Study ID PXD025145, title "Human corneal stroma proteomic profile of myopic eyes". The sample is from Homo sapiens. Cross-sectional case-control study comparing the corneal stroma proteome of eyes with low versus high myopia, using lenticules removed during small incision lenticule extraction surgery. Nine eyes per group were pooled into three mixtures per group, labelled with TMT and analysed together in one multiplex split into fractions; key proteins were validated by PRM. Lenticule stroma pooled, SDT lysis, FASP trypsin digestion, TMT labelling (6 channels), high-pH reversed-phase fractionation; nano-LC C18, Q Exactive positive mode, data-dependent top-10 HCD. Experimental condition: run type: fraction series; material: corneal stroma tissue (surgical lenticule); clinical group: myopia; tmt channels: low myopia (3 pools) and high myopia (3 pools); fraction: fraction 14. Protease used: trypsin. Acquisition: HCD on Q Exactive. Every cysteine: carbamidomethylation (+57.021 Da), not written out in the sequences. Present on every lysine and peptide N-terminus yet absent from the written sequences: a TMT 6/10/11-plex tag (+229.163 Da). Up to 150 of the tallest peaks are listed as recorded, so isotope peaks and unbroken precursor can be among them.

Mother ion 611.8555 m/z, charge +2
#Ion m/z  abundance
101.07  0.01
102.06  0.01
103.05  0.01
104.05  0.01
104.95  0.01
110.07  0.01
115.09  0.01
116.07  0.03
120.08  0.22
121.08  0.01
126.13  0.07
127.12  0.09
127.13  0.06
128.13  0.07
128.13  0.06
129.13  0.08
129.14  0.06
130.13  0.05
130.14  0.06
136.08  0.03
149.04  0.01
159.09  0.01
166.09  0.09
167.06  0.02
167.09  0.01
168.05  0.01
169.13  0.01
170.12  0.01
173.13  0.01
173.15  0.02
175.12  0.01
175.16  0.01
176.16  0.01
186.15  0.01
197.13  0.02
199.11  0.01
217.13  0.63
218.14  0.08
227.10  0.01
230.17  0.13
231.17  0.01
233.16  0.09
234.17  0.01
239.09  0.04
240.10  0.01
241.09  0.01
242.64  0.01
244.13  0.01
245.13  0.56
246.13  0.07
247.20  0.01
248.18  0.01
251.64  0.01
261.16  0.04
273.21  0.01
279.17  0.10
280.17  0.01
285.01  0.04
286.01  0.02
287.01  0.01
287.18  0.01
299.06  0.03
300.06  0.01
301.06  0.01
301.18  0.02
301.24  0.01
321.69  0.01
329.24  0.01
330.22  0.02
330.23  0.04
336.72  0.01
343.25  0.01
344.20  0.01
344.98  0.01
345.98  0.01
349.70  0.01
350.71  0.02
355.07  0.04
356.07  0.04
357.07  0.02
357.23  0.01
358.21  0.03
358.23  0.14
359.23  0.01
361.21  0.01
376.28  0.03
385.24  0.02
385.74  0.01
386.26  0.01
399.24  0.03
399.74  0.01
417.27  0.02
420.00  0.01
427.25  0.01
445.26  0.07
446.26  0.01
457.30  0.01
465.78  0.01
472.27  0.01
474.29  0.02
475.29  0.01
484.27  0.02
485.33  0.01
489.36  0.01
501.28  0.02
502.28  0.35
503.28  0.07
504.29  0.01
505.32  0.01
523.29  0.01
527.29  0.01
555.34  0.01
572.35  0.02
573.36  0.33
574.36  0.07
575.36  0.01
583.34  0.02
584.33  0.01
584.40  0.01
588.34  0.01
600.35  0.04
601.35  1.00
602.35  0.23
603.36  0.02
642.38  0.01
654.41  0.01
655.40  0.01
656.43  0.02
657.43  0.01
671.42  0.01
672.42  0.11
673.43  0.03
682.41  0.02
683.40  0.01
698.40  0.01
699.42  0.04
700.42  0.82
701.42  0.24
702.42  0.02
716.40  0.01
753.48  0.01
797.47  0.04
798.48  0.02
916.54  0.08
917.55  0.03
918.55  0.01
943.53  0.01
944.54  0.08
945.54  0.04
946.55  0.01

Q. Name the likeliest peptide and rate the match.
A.
- QSGVVPFIF (confidence 99%)

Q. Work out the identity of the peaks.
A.
* 166.09 = y_1 +F
* 279.17 = y_2 +I
* 523.29 = y_4 +PF
* 358.23 = b_1 +Q
* 445.26 = b_2 +S
* 502.28 = b_3 +G
* 601.35 = b_4 +V
* 700.42 = b_5 +V
* 797.47 = b_6 +P
* 944.54 = b_7 +F
* 261.16 = y_2-18
* 427.25 = b_2-18
* 484.27 = b_3-18
* 583.34 = b_4-18
* 584.33 = b_4-17
* 682.41 = b_5-18
* 330.23 = a_1
* 417.27 = a_2
* 474.29 = a_3
* 573.36 = a_4
* 672.42 = a_5
* 916.54 = a_7
* 169.13 = VP-28 internal
* 197.13 = VP internal
* 217.13 = PF-28 internal
* 244.13 = SGV internal
* 245.13 = PF internal
* 344.20 = VPF internal
* 358.21 = PFI internal
* 101.07 = Imm-Q
* 120.08 = Imm-F
* 230.17 = intact tag
* 126.13 = tag reporter
* 127.12 = tag reporter
* 127.13 = tag reporter
* 128.13 = tag reporter
* 128.13 = tag reporter
* 129.13 = tag reporter
* 129.14 = tag reporter
* 130.13 = tag reporter
* 130.14 = tag reporter
* 121.08 = Imm-F isotope
* 167.09 = y_1 isotope
* 218.14 = PF-28 internal isotope
* 231.17 = intact tag isotope
* 246.13 = PF internal isotope
* 280.17 = y_2 isotope
* 359.23 = b_1 isotope
* 446.26 = b_2 isotope
* 475.29 = a_3 isotope
* 503.28 = b_3 isotope
* 504.29 = b_3 2nd isotope
* 574.36 = a_4 isotope
* 575.36 = a_4 2nd isotope
* 602.35 = b_4 isotope
* 603.36 = b_4 2nd isotope
* 673.43 = a_5 isotope
* 701.42 = b_5 isotope
* 702.42 = b_5 2nd isotope
* 798.48 = b_6 isotope
* 917.55 = a_7 isotope
* 918.55 = a_7 2nd isotope
* 945.54 = b_7 isotope
* 946.55 = b_7 2nd isotope

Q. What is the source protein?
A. Collagen alpha-3(VI) chain (COL6A3, P12111), residues 965 to 973.

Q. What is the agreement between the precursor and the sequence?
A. The theoretical m/z is 611.8553, which gives an error of +0.3 ppm.

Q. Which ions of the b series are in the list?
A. b1, b2, b3, b4, b5, b6 and b7.